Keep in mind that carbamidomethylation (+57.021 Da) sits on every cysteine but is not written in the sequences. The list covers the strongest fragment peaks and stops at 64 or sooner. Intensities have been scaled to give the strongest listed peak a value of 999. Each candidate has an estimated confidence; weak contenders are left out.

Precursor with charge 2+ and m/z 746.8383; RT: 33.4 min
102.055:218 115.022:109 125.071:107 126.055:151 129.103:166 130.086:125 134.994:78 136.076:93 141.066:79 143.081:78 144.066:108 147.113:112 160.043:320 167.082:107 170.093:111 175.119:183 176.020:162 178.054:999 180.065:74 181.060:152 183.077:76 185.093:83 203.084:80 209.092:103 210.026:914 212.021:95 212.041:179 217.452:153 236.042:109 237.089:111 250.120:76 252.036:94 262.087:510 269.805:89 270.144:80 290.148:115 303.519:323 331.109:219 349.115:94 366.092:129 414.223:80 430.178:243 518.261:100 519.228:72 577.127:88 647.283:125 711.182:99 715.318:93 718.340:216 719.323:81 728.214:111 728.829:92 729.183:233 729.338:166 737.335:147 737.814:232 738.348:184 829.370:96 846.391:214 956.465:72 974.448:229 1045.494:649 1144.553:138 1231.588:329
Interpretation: NM(+15.99)SVAQQAEEVDR (99%)
PTMs: oxidation on M2 | Error: -0.2 ppm | Share of listed intensity explained: 33% | Bond coverage: 10 of 12 | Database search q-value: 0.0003 | Protein match: Inosine-5'-monophosphate dehydrogenase (guaB, A0ABT6TR57) | Location: 75-87 | Measured neutral mass: 1491.662 Da | Residues the ladder does not order: N1-M2, E10-V11
Ion assignments: 102.055 imm(E), 175.119 y1, 262.087 b2, 290.148 y2, 331.109 b3-H2O, 349.115 b3, 430.178 b4-H2O, 518.261 y4, 519.228 b5, 647.283 b6, 718.340 y6, 829.370 y7-NH3, 846.391 b8, 974.448 y8, 1045.494 y9, 1144.553 y10, 1231.588 y11

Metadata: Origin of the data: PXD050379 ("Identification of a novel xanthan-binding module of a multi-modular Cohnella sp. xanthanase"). The biological source of the sample is Cohnella sp. Experimental condition: strain: 56 VKM B-36720; genome: JAZDQE000000000; material: culture supernatant (secretome); extract: in-gel tryptic digest. The proteins were cleaved with trypsin. MS/MS on Q Exactive HF, fragmentation by HCD.